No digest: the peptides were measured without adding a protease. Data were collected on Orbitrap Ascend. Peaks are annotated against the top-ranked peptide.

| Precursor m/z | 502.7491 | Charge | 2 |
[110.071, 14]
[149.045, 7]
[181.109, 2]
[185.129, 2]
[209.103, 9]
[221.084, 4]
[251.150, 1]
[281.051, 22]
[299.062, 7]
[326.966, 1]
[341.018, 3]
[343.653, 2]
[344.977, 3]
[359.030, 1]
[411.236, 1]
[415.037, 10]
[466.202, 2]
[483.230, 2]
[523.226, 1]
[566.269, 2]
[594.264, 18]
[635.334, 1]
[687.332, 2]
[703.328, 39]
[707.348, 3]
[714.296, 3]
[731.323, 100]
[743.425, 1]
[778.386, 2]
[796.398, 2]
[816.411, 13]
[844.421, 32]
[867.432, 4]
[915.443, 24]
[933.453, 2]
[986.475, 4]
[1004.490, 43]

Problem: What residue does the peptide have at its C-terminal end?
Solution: Alanine, A.

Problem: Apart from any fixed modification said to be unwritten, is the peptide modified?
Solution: None to report.

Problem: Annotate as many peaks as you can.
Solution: y4 = 411.236, y7 +EQQ = 796.398, y8 +A = 867.432, b2 +HA = 209.103, b4 +EQ = 466.202, b5 +Q = 594.264, b6 +H = 731.323, b8 +IA = 915.443, y7-H2O = 778.386, b6-NH3 = 714.296, a2 = 181.109, a5 = 566.269, a6 = 703.328, p = 1004.490, int(IA) = 185.129, int(HI) = 251.150, int(EQQH) = 523.226, H immonium = 110.071

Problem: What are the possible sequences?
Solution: HAEQQHIAA
Assignment confidence: 0.99

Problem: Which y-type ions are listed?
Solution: y4, y7 and y8.